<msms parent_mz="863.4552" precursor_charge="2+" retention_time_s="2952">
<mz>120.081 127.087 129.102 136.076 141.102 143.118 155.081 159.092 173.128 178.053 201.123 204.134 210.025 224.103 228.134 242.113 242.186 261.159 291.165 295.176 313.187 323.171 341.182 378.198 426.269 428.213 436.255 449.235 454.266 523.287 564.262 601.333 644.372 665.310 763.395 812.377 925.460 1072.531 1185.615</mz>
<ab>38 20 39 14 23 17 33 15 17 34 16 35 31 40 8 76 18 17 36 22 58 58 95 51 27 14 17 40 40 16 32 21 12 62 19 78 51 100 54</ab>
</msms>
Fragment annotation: none
Candidates: no peptide assigned
Precursor neutral mass: 1724.896 Da

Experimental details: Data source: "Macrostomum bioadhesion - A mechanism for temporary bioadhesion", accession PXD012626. Derived from Macrostomum lignano. Experimental condition: strain: DV1; material: adhesive footprints. Proteolysis: trypsin. Fragment spectra were generated by HCD and measured on Q Exactive.